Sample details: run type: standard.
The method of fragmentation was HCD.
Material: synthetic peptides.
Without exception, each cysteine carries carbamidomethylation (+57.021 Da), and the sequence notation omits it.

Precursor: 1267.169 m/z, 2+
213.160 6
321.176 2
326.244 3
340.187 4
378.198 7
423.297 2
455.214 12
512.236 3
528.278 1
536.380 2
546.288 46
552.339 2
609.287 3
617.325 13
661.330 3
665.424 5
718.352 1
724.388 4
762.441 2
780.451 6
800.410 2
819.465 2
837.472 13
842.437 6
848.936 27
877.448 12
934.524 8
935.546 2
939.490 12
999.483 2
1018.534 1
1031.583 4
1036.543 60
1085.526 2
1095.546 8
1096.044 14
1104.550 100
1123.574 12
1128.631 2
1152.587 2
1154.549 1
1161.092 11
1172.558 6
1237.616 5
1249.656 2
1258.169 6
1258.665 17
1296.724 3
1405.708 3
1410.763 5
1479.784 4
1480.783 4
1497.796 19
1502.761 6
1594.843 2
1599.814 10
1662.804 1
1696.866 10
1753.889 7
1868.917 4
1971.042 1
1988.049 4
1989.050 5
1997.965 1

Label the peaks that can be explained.
321.176	y3 +SSK
378.198	y4 +G
546.288	y6 +PA
617.325	y7 +A
842.437	y9 +PQ
939.490	y10 +P
1036.543	y11 +P
1123.574	y12 +S
1237.616	y13 +N
1405.708	y15 +PA
1502.761	y16 +P
1599.814	y17 +P
800.410	y17(2+)
1696.866	y18 +P
848.936	y18(2+)
1753.889	y19 +G
877.448	y19(2+)
1868.917	y20 +D
1997.965	y21 +E
999.483	y21(2+)
1104.550	y23(2+) +PL
1161.092	y24(2+) +I
213.160	b2 +VL
326.244	b3 +I
423.297	b4 +P
536.380	b5 +L
665.424	b6 +E
780.451	b7 +D
837.472	b8 +G
934.524	b9 +P
1031.583	b10 +P
1128.631	b11 +P
1296.724	b13 +PA
1410.763	b14 +N
1497.796	b15 +S
1594.843	b16 +P
1988.049	b20
528.278	y6-H2O
1018.534	y11-H2O
1095.546	y23-H2O(2+)
1096.044	y23-NH3(2+)
1152.587	y24-NH3(2+)
762.441	b7-H2O
819.465	b8-H2O
1479.784	b15-H2O
1258.169	p-H2O(2+)
1258.665	p-NH3(2+)
340.187	internal PLE
455.214	internal PLED
512.236	internal PLEDG
609.287	internal PLEDGP
1480.783	b15-H2O+i
1989.050	b20+i

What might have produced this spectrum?
VLIPLEDGPPPPANSPPPQAPAGSSK (99%)

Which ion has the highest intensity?
m/z 1104.550 = y23(2+); the last 23 residues (PLEDGPPPPANSPPPQAPAGSSK), charge 2+.

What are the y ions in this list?
y3, y4, y6, y7, y9, y10, y11, y12, y13, y15, y16, y17, y18, y19, y20, y21, y23 and y24.